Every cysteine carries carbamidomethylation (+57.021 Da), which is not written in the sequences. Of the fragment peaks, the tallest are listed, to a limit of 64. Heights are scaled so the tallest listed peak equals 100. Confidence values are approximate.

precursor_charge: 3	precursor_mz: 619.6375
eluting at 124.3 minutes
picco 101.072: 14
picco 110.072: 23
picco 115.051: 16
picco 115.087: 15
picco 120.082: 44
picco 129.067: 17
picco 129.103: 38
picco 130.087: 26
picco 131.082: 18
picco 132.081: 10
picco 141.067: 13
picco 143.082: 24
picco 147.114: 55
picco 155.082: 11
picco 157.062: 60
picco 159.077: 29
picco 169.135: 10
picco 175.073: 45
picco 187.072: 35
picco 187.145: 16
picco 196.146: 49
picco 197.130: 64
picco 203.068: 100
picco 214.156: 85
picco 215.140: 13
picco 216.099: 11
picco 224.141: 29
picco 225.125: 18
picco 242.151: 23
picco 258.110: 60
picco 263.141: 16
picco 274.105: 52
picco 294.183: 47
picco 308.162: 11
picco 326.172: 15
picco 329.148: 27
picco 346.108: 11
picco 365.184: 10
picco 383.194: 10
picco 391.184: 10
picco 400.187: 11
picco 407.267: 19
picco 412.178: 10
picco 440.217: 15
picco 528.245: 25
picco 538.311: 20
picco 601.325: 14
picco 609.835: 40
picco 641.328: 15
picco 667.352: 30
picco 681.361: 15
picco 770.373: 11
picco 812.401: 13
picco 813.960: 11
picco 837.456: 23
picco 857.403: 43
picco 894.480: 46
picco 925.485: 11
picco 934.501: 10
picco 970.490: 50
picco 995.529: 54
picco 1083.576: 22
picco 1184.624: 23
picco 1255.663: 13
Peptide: SDAADAAATILSELHDEK 99%
Mass error: +5.8 ppm
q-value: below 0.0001
From protein: HotDog ACOT-type domain-containing protein (CAALFM_C404160WA, Q5A5V8)
Residues: 45-62
Measured neutral mass: 1855.891 Da
Order taken from the database: S1-D2, A4-A7, D16-E17
Marked peaks: y1+ at 147.11 | y3+ at 391.18 | y4+ at 528.25 | y5+ at 641.33 | y6+ at 770.37 | y7+ at 857.40 | y8+ at 970.49 | y9+ at 1083.58 | y10+ at 1184.62 | y11+ at 1255.66 | b2+ at 203.07 | b3+ at 274.11 | y1-H2O+ at 129.10 | y1-NH3+ at 130.09 | a2+ at 175.07 | int. DAA at 258.11 | int. AADA at 329.15 | immonium H at 110.07
Likely co-fragmented peptide: QLTGGIEMLFK/2 at m/z 618.84, with b2+ at 242.15 | y2+ at 294.18 | y3+ at 407.27 | y4+ at 538.31 | y5+ at 667.35 | y7+ at 837.46 | y8+ at 894.48 | y9+ at 995.53

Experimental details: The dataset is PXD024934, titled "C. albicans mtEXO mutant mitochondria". Organism(s): Candida albicans. Experimental condition: material: isolated mitochondria; extract: FASP trypsin digest. Proteolysis was carried out with trypsin. The spectra come from LTQ Orbitrap Elite, and fragmentation was by HCD.